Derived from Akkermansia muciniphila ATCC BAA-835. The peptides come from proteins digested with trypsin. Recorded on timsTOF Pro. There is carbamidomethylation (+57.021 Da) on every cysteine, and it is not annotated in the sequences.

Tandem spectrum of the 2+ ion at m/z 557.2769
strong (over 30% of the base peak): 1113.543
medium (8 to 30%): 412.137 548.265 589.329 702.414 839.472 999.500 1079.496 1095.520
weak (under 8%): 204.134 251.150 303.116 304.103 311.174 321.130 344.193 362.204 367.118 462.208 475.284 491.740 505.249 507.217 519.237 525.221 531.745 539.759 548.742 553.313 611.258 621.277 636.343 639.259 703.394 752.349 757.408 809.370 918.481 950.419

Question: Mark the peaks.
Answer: 204.134 is y2 | 362.204 is y4 | 475.284 is y5 | 589.329 is y6 | 702.414 is y7 | 839.472 is y8 | 999.500 is y9 | 412.137 is b3 | 525.221 is b4 | 639.259 is b5 | 752.349 is b6 | 809.370 is b7 | 344.193 is y4-18 | 491.740 is y9-17^2 | 507.217 is b4-18 | 950.419 is b9-17 | 548.265 is precursor-18^2 | 1113.543 is precursor

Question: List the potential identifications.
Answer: NCHINIGTGK, probability 0.99

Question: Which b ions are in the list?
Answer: b3, b4, b5, b6 and b7.

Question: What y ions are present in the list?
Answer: y2, y4, y5, y6, y7, y8 and y9.

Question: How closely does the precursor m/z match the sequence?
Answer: The computed m/z is 557.2771; the error is therefore -0.4 ppm.

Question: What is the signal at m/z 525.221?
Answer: The ion observed at m/z 525.221 is b4. It represents the first 4 residues (NCHI), charge 1+.